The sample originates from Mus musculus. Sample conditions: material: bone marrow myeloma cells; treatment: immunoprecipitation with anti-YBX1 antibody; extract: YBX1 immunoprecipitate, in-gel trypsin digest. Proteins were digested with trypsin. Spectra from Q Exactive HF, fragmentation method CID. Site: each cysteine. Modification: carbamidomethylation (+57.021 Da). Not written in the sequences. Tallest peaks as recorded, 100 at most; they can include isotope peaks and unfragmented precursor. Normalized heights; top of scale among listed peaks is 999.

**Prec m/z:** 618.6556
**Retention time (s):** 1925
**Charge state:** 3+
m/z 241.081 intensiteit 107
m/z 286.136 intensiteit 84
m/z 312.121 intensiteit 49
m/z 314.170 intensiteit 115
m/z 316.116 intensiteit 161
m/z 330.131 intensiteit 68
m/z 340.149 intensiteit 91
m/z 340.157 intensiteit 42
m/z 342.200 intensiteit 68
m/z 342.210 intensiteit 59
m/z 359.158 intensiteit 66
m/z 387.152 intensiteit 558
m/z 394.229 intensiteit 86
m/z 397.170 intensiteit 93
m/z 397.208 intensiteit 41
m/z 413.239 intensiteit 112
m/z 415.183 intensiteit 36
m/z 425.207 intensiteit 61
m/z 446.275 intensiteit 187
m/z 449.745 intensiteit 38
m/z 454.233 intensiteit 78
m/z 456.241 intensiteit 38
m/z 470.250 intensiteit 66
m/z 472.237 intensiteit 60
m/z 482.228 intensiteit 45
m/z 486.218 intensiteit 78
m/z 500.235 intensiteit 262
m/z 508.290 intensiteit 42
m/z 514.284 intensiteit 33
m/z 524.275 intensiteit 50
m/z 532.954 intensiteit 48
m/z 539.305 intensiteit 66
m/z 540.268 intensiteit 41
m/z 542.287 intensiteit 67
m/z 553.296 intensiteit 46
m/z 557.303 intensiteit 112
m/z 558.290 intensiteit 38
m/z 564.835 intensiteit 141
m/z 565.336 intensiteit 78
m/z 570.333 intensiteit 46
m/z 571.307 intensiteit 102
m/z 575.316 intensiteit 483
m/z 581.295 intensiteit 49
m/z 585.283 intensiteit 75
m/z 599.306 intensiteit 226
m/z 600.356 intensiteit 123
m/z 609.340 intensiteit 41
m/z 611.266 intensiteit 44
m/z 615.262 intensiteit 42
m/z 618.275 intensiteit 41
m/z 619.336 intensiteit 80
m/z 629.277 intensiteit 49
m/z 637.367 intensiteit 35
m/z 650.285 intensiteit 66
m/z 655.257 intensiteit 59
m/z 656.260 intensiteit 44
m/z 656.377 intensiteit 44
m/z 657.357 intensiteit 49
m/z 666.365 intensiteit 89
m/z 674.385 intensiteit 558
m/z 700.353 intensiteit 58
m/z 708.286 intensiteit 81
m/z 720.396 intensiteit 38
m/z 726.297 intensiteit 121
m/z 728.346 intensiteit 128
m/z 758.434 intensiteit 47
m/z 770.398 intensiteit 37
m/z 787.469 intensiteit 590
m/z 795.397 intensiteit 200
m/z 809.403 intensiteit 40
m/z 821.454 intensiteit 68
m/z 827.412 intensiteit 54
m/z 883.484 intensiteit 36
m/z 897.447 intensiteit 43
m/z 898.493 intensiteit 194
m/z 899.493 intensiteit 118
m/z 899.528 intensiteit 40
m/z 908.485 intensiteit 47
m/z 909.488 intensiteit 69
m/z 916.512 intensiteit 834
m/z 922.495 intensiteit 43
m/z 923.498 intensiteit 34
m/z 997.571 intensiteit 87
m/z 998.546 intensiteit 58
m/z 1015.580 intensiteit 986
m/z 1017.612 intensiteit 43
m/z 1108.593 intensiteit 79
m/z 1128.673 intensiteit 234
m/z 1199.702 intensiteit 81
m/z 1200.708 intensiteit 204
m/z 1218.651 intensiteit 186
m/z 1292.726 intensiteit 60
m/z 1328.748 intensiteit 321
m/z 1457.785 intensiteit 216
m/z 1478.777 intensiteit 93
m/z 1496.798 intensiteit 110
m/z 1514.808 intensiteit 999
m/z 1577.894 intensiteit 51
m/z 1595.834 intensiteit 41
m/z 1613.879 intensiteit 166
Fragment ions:
m/z 1514.808: y(14)
m/z 1015.580: y(9)
m/z 916.512: y(8)
m/z 787.469: y(7)
m/z 387.152: int. GEEA
m/z 674.385: y(6)
m/z 575.316: y(5)
m/z 1328.748: y(12)
m/z 1128.673: y(10)
m/z 1457.785: y(13)
m/z 898.493: y(8)-H2O
m/z 446.275: y(4)
m/z 1613.879: y(15)
m/z 316.116: int. GEE
m/z 564.835: y(10)(2+)
m/z 600.356: y(11)(2+)
m/z 726.297: b(7)
m/z 899.493: y(8)-H2O isotope
m/z 314.170: int. EAI
m/z 557.303: y(5)-H2O
m/z 413.239: int. EAIV
m/z 1496.798: y(14)-H2O
m/z 241.081: b(2)
m/z 397.170: b(4)
m/z 340.149: b(3)
m/z 997.571: y(9)-H2O
m/z 708.286: b(7)-H2O
m/z 1199.702: y(11)
m/z 565.336: y(10)(2+) isotope
m/z 342.200: int. IVE
m/z 330.131: int. EEA
m/z 655.257: b(6)
m/z 998.546: y(9)-NH3
m/z 657.357: y(6)-NH3
m/z 312.121: int. EEA-H2O
m/z 656.260: b(6) isotope
m/z 656.377: y(6)-H2O
m/z 508.290: y(9)(2+)
m/z 558.290: y(5)-NH3
m/z 720.396: y(13)-H2O(2+)
m/z 415.183: int. EVGE
Likeliest peptide: [-18.0106]-EEVGEEAIVELVENGKK (65%)